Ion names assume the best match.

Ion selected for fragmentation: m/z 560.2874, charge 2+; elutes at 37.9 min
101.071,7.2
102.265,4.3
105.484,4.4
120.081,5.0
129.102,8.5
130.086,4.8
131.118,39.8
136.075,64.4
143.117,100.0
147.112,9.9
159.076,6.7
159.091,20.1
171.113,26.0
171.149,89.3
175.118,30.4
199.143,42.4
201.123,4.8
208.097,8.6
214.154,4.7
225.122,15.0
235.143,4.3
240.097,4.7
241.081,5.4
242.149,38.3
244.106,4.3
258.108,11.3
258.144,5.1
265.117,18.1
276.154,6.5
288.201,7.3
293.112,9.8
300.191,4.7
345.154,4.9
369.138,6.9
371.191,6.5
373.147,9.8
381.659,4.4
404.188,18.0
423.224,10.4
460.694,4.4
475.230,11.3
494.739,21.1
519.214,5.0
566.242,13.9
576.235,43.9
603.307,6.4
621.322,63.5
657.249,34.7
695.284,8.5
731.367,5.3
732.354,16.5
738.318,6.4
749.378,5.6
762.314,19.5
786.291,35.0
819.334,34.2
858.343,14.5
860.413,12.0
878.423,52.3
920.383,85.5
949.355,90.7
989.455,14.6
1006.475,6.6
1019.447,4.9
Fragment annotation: [(147.112, "y1 +K"), (276.154, "y2 +E"), (423.224, "y3 +F"), (621.322, "y5 +PT"), (749.378, "y6 +Q"), (878.423, "y7 +E"), (1006.475, "y8 +Q"), (242.149, "b2 +LQ"), (371.191, "b3 +E"), (129.102, "y1-H2O"), (130.086, "y1-NH3"), (258.144, "y2-H2O"), (603.307, "y5-H2O"), (731.367, "y6-H2O"), (732.354, "y6-NH3"), (860.413, "y7-H2O"), (989.455, "y8-NH3"), (494.739, "y8-H2O++"), (225.122, "b2-NH3"), (214.154, "a2"), (101.071, "Imm-Q"), (120.081, "Imm-F")]
Best candidate: LQEQPTFEK
ID confidence: 99%
Modified residues: none
Monoisotopic mass: 1118.5608 Da
Precursor error: -0.5 ppm
Explained intensity: 25%
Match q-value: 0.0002
Species: Marchantia polymorpha
Neutral mass: 1118.560 Da
Probable co-eluting peptide: VVTGWGDNDR/2 at m/z 559.76, with y1 175.118, b2 199.143, b3 300.191, y3 404.188, y4 519.214, y5 576.235, y6 762.314, y7 819.334, y8 920.383, y9 1019.447

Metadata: Sampled organism(s): Marchantia polymorpha. Experimental condition: run type: fraction series; material: thallus with rhizoids; pooled conditions: Tak-1, Tak-2, Mpfer-1, Mpmri-1; extract: strong cation exchange fractionation; fraction: SCX fraction 6. Peptides were generated by digestion with trypsin. Spectra were acquired by HCD fragmentation; the instrument was Q Exactive Plus.